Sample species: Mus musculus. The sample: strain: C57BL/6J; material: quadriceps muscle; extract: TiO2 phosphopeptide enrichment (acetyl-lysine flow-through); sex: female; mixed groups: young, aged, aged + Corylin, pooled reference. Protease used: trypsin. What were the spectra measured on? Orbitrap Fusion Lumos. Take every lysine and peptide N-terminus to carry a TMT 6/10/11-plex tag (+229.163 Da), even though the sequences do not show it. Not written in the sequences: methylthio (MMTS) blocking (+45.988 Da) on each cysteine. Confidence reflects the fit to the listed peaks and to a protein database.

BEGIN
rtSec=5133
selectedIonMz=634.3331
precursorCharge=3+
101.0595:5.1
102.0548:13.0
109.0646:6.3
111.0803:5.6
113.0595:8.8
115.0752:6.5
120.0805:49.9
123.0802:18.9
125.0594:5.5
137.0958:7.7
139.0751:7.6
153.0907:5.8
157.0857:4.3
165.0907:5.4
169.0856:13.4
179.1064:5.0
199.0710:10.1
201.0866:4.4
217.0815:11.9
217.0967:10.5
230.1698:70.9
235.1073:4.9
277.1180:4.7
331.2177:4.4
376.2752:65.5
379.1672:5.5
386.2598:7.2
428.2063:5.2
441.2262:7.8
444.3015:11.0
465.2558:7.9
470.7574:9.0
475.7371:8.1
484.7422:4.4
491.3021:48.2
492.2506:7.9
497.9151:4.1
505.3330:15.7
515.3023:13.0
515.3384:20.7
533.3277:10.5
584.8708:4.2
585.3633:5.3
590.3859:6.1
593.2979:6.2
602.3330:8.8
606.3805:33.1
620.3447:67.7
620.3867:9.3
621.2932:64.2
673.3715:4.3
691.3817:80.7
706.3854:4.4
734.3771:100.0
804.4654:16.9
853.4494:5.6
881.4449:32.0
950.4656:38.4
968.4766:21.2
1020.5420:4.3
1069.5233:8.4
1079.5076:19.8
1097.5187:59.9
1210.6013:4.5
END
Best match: CLELFSELAEDK 99%
Modifications: only the fixed ones
Molecular formula: C78[13C]8H139N15[15N]2O26S2
Calculated monoisotopic mass: 1899.9728 Da
Precursor error: +2.5 ppm
Explained intensity: 74%
Backbone bonds with an ion: 11 of 11
Protein: Heat shock protein HSP 90-beta (Hsp90ab1, P11499)
Location: 412-423
Species: Mus musculus
Observed mass: 1899.977 Da
Order taken from the database: none
Ions assigned: 734.3771 (b4), 691.3817 (y4), 230.1698 (tag ion), 620.3447 (y3), 376.2752 (y1), 621.2932 (b3), 1097.5187 (b7), 120.0805 (F immonium), 491.3021 (y2), 950.4656 (b6-H2O), 881.4449 (b5), 968.4766 (b6), 1079.5076 (b7-H2O), 804.4654 (y5), 102.0548 (E immonium), 217.0815 (internal SE), 217.0967 (internal FS-H2O), 199.0710 (internal SE-H2O), 602.3330 (y3-H2O), 1069.5233 (a7), 492.2506 (b2), 593.2979 (a3), 853.4494 (a5), 379.1672 (b1), 235.1073 (internal FS), 1210.6013 (b8), 201.0866 (internal AE), 706.3854 (a4), 1020.5420 (y7), 673.3715 (y4-H2O)